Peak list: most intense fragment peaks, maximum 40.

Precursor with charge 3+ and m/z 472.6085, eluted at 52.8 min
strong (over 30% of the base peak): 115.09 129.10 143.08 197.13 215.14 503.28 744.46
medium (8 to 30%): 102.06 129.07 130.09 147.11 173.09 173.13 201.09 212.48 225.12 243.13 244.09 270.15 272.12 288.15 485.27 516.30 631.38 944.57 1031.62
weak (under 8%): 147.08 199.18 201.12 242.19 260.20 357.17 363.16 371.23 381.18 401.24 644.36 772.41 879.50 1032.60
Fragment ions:
* 102.06 = imm. E
* 115.09 = a2
* 129.10 = y1-H2O
* 130.09 = y1-NH3
* 143.08 = b2
* 147.11 = y1
* 173.09 = int AE-CO
* 173.13 = int IS-CO
* 201.09 = int AE
* 201.12 = int IS
* 215.14 = int EI-CO
* 225.12 = int EI-H2O
* 242.19 = y2-H2O
* 243.13 = int EI
* 244.09 = int DQ
* 260.20 = y2
* 270.15 = int ISS-H2O
* 272.12 = b3
* 288.15 = int ISS
* 357.17 = int DQI
* 371.23 = y3-NH3
* 401.24 = int ISSI
* 485.27 = y4-H2O
* 503.28 = y4
* 516.30 = y9^2
* 631.38 = y5
* 744.46 = y6
* 944.57 = y8
* 1031.62 = y9
Top hit: AAEISSILKDQIK
Certainty: 0.99
Also possible: n/a
Chemical formula: C62H110N16O21
Theoretical neutral mass: 1414.8031 Da
Matched intensity: 85%
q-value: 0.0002
Neutral mass: 1414.804 Da
Residues the ladder does not order: S6-I7, D10-Q11

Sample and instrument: The origin of the sample is Hyphomicrobium sp. MC8b. Experimental condition: strain: MC8b; material: cells; medium: mineral minimal medium; time: exponential phase; genome: PRJEB40967. Digested with trypsin. Measured on Q Exactive HF.